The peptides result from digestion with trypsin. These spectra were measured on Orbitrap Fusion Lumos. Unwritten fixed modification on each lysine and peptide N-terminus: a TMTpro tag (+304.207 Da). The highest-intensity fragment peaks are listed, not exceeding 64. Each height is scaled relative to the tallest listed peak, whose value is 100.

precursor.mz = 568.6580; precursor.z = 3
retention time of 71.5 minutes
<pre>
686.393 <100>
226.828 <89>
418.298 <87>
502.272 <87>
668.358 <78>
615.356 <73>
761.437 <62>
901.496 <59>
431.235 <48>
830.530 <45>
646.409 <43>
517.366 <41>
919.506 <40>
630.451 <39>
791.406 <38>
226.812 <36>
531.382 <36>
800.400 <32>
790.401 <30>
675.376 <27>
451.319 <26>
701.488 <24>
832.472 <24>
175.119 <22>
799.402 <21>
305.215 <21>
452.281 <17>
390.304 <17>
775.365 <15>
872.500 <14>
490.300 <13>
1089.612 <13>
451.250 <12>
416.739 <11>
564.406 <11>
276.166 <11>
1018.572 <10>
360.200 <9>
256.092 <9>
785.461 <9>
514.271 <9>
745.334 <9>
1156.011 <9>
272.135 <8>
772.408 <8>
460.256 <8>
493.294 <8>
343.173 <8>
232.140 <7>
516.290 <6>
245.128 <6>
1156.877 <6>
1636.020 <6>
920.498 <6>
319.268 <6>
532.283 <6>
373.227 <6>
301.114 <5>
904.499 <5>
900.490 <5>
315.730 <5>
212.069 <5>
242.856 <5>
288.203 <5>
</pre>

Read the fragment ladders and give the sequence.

Precursor (3+) at m/z 568.6580: neutral mass 1702.952 Da.

y ladder as read from the C-terminus, with water plus a proton (19.018) as the base:
y1 175.119: +156.101 = R
y3 360.200: +185.081 = a gap consistent with A + N, or G + Q
y4 431.235: +71.035 = A
y5 502.272: +71.037 = A
y6 615.356: +113.084 = L/I
y7 686.393: +71.037 = A
y8 785.461: +99.068 = V
y9 872.500: +87.039 = S
Taking the last y ion from MH+ leaves 831.46 = a gap (residues unknown)

From a start of one proton (1.007), the b ions read from the N-terminal end:
b1 418.298: +417.291 = L/I with the terminal +304.21
b2 531.382: +113.084 = L/I
b3 646.409: +115.027 = D
b4 761.437: +115.028 = a mass that would fit D
b5 832.472: +71.035 = A
b6 919.506: +87.034 = S
b7 1018.572: +99.066 = V
b8 1089.612: +71.040 = A

That gives LLD[gap 115.028]ASVALAA[gap 185.081]R; these steps do not settle the rest. Read L as L or I.

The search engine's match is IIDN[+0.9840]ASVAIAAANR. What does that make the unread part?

N[+0.9840] accounts for the 115.028 gap (calc. 115.027).
AN accounts for the 185.081 gap (calc. 185.080).
Peptide mass: 1702.954 Da (calculated).

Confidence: near certain
Fragment ions:
| m/z | ion |
|---|---|
| 686.393 | y7 |
| 418.298 | b1 |
| 502.272 | y5 |
| 615.356 | y6 |
| 761.437 | b4 |
| 901.496 | b6-18 |
| 431.235 | y4 |
| 646.409 | b3 |
| 919.506 | b6 |
| 531.382 | b2 |
| 832.472 | b5 |
| 175.119 | y1 |
| 305.215 | intact tag |
| 390.304 | a1 |
| 872.500 | y9 |
| 1089.612 | b8 |
| 1018.572 | b7 |
| 360.200 | y3 |
| 785.461 | y8 |
| 272.135 | y2-17 |
| 343.173 | y3-17 |